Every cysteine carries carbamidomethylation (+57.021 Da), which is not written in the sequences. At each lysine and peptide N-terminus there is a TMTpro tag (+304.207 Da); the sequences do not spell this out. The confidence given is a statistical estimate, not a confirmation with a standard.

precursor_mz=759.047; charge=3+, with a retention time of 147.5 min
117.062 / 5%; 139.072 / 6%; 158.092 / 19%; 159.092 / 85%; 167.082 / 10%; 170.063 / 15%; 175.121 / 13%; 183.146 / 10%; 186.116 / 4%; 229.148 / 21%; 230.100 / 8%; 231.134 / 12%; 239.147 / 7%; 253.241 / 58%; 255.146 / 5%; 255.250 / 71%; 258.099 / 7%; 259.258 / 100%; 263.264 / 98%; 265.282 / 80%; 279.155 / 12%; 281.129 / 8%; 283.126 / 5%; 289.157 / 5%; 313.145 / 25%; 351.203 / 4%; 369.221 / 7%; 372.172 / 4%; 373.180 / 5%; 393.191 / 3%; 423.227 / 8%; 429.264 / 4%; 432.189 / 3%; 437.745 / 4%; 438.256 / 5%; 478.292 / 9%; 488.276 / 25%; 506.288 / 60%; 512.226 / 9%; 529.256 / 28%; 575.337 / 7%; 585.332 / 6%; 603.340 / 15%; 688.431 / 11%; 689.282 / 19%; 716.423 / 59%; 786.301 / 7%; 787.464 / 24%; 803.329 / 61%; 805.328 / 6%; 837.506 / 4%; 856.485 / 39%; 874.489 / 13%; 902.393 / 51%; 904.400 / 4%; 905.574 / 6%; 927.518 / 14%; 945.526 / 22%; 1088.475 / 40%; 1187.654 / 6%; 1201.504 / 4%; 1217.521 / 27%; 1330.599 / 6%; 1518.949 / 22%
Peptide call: GGSPLASALEWVNCPCPR (prob. 0.99)
Elemental formula: C92[13C]7H156N26[15N]2O29S2; Monoisotopic mass: 2274.1210 Da; Cleavages seen: 13 of 17; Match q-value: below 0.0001; From protein: leucine--tRNA ligase (Lars2, G3HWS5); Residues: 491-508; Measured neutral mass: 2274.119 Da; Order not fixed by the main ion series: G1-S3, P15-P17
Peak labels:
158.092 y1-NH3
159.092 Imm-W
175.121 y1
255.146 y2-NH3
478.292 a3
488.276 b3-H2O
506.288 b3
512.226 y4-NH3
529.256 y4
585.332 b4-H2O
603.340 b4
688.431 a5
689.282 y5
716.423 b5
786.301 y6-NH3
787.464 b6
803.329 y6
856.485 b7-H2O
874.489 b7
902.393 y7
927.518 b8-H2O
945.526 b8
1088.475 y8
1187.654 b10
1217.521 y9
1330.599 y10

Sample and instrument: Organism: Cricetulus griseus. Recorded for this sample: run type: fraction series; strain: CHO-K1 GS; material: cells; extract: tryptic peptides, high pH reversed-phase fraction; fraction: fraction 4. Peptides were produced with trypsin as the protease. Spectra were acquired on timsTOF Pro.